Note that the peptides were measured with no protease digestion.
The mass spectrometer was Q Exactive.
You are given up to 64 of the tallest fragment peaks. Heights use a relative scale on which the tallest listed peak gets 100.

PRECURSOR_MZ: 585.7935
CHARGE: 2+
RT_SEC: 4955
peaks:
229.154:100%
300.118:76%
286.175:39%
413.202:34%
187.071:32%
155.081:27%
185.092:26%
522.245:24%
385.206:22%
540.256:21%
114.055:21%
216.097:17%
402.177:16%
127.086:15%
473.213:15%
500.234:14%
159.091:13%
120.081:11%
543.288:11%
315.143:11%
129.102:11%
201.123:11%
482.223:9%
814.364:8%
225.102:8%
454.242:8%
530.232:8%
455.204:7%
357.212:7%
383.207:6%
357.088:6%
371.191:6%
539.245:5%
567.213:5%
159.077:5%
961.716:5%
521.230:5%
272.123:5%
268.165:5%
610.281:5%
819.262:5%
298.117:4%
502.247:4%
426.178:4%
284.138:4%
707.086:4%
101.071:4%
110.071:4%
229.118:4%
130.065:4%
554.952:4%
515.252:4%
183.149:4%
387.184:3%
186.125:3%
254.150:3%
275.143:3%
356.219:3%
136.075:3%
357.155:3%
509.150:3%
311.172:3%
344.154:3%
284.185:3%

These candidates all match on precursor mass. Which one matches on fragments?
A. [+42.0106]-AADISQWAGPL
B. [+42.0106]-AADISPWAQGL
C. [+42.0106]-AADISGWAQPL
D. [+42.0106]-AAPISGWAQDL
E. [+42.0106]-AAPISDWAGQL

[+42.0106]-AADISQWAGPL, labeled A.

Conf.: high
Ion assignments:
101.071 → immonium Q
114.055 → b1+
127.086 → internal GP-CO
155.081 → internal GP
159.077 → internal AD-CO
159.091 → immonium W
185.092 → b2+
187.071 → internal AD
201.123 → internal IS
216.097 → internal SQ
229.118 → internal DI
229.154 → y2+
268.165 → y3-H2O+
272.123 → a3+
286.175 → y3+
300.118 → b3+
315.143 → internal QW
357.212 → y4+
385.206 → a4+
387.184 → internal ADIS
402.177 → internal SQW
413.202 → b4+
473.213 → internal SQWA
482.223 → b5-H2O+
500.234 → b5+
543.288 → y5+
610.281 → b6-H2O+
814.364 → b7+